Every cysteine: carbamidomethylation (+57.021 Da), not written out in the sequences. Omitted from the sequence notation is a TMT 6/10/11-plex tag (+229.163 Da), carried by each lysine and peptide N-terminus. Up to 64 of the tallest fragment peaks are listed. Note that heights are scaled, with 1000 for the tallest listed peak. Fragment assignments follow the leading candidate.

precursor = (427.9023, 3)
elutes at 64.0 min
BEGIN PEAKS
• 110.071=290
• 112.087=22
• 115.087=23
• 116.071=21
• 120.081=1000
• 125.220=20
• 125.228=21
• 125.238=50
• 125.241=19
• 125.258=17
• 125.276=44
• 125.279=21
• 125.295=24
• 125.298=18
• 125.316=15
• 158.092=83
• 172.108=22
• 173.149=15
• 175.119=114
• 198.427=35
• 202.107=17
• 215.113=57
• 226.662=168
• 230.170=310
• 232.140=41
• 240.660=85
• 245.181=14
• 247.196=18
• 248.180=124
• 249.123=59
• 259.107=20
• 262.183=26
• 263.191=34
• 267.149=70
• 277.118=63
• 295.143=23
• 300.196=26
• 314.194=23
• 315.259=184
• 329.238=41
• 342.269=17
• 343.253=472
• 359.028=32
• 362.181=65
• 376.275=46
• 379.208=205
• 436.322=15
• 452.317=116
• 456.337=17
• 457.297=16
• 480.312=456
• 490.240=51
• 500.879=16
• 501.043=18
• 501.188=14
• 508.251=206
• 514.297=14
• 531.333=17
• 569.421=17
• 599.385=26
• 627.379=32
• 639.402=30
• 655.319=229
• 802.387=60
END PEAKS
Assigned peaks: 110.071 imm. H, 112.087 imm. R-NH3, 120.081 imm. F, 158.092 y1-NH3, 175.119 y1, 215.113 y2-NH3, 230.170 intact tag, 232.140 y2, 240.660 b2^2, 249.123 FE-CO internal, 259.107 FE-H2O internal, 267.149 FF-CO internal, 277.118 FE internal, 295.143 FF internal, 314.194 b3^2, 315.259 a1, 343.253 b1, 362.181 y3-NH3, 379.208 y3, 452.317 a2, 480.312 b2, 490.240 y4-H2O, 508.251 y4, 599.385 a3, 627.379 b3, 655.319 y5, 802.387 y6
Proposed peptide: IHFFEFGR
Posterior probability: 99%
Alternative assignments: none
Modified residues: only the fixed ones
Monoisotopic mass: 1280.6869 Da
Error: -1.4 ppm
Matched intensity: 80%
Bond coverage: 7 of 7
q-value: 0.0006
From protein: TBC1 domain family member 9B (tbc1d9b, A0A8C5CSX5)
Residues: 472-479
Measured neutral mass: 1280.685 Da

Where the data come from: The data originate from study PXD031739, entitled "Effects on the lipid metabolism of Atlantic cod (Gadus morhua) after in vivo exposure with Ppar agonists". This one is from Gadus morhua. The sample: material: liver. Enzyme used for proteolysis: trypsin. Instrument = Q Exactive; fragmentation = HCD.